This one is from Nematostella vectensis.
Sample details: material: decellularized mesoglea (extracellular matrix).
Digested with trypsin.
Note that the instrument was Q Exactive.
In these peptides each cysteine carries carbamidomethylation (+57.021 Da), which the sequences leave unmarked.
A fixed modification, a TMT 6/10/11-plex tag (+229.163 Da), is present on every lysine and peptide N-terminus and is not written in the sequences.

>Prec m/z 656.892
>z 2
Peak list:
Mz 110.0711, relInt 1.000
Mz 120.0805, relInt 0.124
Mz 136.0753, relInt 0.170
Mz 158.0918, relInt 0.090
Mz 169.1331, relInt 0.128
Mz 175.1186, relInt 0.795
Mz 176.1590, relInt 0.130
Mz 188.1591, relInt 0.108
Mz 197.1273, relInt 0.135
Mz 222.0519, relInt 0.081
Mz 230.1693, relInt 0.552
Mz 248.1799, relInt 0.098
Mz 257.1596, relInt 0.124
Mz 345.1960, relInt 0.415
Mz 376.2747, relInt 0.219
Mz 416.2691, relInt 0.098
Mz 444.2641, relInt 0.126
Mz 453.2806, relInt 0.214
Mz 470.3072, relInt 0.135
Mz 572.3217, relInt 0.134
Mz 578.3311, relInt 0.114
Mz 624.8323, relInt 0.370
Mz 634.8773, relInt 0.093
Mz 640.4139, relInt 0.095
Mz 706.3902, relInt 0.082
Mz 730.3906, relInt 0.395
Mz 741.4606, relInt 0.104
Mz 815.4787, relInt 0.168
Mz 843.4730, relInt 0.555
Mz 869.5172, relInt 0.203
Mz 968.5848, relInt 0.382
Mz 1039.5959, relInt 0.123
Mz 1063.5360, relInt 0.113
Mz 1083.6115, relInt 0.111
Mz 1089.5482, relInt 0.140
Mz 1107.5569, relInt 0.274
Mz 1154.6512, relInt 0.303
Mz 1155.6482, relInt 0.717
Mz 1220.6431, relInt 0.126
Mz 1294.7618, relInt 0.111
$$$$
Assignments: 175.12 (y1), 470.31 (y4), 640.41 (y6), 741.46 (y7), 869.52 (y8), 968.58 (y9), 345.20 (b1), 444.26 (b2), 572.32 (b3), 730.39 (b5), 843.47 (b6), 1039.60 (b8), 158.09 (y1-NH3), 257.16 (y2-NH3), 453.28 (y4-NH3), 416.27 (a2), 815.48 (a6), 169.13 (int PV-CO), 197.13 (int PV), 230.17 (tag ion)
Leading candidate: DVQTGLPVVR
Assignment confidence: secure
Mods: only the fixed ones | Calculated mass: 1311.7713 Da | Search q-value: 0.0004 | Protein match: Uncharacterized protein (NEMVEDRAFT_v1g174172, A7STJ8) | Protein positions: 427-436 | Taxon: Nematostella vectensis